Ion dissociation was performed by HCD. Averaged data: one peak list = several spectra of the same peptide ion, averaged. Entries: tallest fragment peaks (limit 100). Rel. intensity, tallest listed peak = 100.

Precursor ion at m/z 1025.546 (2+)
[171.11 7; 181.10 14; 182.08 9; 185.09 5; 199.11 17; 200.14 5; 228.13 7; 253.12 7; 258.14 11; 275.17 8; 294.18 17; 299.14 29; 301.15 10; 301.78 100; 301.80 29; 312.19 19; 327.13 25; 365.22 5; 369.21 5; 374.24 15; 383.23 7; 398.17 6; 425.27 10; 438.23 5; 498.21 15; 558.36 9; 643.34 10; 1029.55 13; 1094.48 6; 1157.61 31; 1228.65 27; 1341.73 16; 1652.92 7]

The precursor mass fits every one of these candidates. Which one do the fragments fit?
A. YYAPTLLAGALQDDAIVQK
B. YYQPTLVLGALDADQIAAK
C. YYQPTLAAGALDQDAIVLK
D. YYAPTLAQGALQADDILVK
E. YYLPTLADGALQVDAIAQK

A fits best. Matched b and y ion counts: 10 for A, 1 for B, 1 for C, 4 for D and 3 for E.

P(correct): 0.99
Annotation: {"258.14": "y2-NH3", "275.17": "y2", "294.18": "PTL-H2O internal", "299.14": "a2", "312.19": "PTL internal", "327.13": "b2", "374.24": "y3", "383.23": "APTL internal", "398.17": "b3", "425.27": "PTLL internal", "558.36": "y5", "1029.55": "y9", "1157.61": "y11", "1228.65": "y12", "1341.73": "y13", "1652.92": "y16"}